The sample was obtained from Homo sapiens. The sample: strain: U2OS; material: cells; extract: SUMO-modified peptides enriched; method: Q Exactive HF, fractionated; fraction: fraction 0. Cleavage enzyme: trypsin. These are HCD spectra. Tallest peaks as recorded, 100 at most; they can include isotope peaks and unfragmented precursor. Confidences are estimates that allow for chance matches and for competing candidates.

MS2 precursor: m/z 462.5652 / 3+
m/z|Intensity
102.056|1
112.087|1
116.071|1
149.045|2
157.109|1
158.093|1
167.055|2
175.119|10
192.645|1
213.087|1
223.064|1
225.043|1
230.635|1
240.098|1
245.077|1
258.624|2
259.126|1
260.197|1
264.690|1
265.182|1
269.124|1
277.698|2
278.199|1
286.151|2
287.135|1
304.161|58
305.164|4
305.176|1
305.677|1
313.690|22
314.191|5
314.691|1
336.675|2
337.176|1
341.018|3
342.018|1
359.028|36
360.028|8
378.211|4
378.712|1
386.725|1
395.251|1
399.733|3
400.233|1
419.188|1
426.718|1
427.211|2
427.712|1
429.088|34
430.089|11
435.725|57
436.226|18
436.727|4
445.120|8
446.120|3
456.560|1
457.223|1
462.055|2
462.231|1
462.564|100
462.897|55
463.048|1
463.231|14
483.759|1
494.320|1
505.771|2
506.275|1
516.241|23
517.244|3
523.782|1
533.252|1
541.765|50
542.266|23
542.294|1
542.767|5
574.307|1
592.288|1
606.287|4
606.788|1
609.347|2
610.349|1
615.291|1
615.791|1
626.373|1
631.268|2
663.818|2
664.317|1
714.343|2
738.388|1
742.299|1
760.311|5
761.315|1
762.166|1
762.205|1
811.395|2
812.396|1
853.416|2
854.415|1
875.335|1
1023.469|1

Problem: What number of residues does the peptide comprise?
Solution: The peptide is 11 residues long.

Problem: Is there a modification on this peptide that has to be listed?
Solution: No.

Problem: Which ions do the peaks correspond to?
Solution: immonium E = 102.056, immonium R-NH3 = 112.087, b2 2+ = 157.109, y1-NH3 = 158.093, y1 = 175.119, int. DP = 213.087, int. DE = 245.077, y4 2+ = 258.624, y4 2+ isotope = 259.126, y2-H2O = 286.151, y2-NH3 = 287.135, y2 = 304.161, y2 isotope = 305.164, b5-NH3 2+ = 305.176, b5-NH3 2+ isotope = 305.677, b5 2+ = 313.690, b5 2+ isotope = 314.191, b5 2+ 2nd isotope = 314.691, b6 2+ = 378.211, b6 2+ isotope = 378.712, b3-NH3 = 395.251, y3 = 419.188, b7-H2O 2+ = 426.718, b7-NH3 2+ = 427.211, b7-NH3 2+ isotope = 427.712, b7 2+ = 435.725, b7 2+ isotope = 436.226, b7 2+ 2nd isotope = 436.727, parent-H2O 3+ = 456.560, parent 3+ = 462.564, parent 3+ isotope = 462.897, parent 3+ 2nd isotope = 463.231, b4-NH3 = 494.320, y4 = 516.241, y4 isotope = 517.244, b9-NH3 2+ = 533.252, b9 2+ = 541.765, b9 2+ isotope = 542.266, b9 2+ 2nd isotope = 542.767, b10 2+ = 606.287, b10 2+ isotope = 606.788, b5-NH3 = 609.347, b5-NH3 isotope = 610.349, y10 2+ = 615.291, y10 2+ isotope = 615.791, b5 = 626.373, y5 = 631.268, b6-NH3 = 738.388, y6-H2O = 742.299, y6 = 760.311, y6 isotope = 761.315, b7-NH3 = 853.416, b7-NH3 isotope = 854.415, y7 = 875.335

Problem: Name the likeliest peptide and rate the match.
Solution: RRVVDEDPDER
Estimated probability: 0.99
Alternatives: none

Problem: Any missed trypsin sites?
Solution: After R1 and R2; 2 in total.

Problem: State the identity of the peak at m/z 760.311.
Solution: Assignment for m/z 760.311: y6, i.e. the last 6 residues (EDPDER), charge 1+.

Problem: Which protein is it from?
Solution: Cyclic AMP-responsive element-binding protein 5 (CREB5, Q02930), residues 367 to 377.

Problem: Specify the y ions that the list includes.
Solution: y1, y2, y3, y4, y5, y6, y7 and y10.